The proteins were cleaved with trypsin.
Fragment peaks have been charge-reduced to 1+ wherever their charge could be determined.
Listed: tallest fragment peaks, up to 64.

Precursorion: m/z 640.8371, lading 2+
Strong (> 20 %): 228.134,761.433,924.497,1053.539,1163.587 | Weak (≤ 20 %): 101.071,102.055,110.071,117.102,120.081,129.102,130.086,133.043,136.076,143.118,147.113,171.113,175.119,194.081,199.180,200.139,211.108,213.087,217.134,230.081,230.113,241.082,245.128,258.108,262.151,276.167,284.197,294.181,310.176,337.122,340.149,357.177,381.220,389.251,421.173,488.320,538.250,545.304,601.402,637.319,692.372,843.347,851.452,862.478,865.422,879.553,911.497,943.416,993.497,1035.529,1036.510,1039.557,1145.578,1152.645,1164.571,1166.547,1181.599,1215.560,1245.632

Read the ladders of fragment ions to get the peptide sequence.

Since the precursor at m/z 640.8371 has charge 2+, its neutral mass is 1279.660 Da.

Start at 19.018 (water plus a proton) and follow the y series from the C-terminus:
y1 175.119: +156.101 = R
y2 276.167: +101.048 = T
y3 389.251: +113.084 = L/I
y4 488.320: +99.069 = V
y5 601.402: +113.082 = L/I
y6 761.433: +160.031 = C(+57.02)
y7 924.497: +163.064 = Y
y8 1053.539: +129.042 = E
y9 1181.599: +128.060 = Q
Taking the last y ion from MH+ leaves 99.07 = V

b ladder, read from the N-terminal end, beginning with a proton (1.007):
b2 228.134: +227.127 = possibly A + R, or L/I + N, or Q + V
b3 357.177: +129.043 = E

Answer: the peptide is VQEYC(cam)LVLTR, with calculated mass 1279.659 Da. The masses do not tell L from I, so that choice is not read from the ladders.

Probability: 99%
Peaks accounted for: 101.071 = Q immonium | 102.055 = E immonium | 133.043 = C(cam) immonium | 136.076 = Y immonium | 175.119 = y1 | 200.139 = a2 | 211.108 = b2-NH3 | 228.134 = b2 | 230.113 = internal QE-CO | 258.108 = internal QE | 276.167 = y2 | 340.149 = b3-NH3 | 357.177 = b3 | 381.220 = y6++ | 389.251 = y3 | 421.173 = internal QEY | 488.320 = y4 | 601.402 = y5 | 761.433 = y6 | 924.497 = y7 | 1035.529 = y8-H2O | 1036.510 = y8-NH3 | 1053.539 = y8 | 1163.587 = y9-H2O | 1164.571 = y9-NH3 | 1181.599 = y9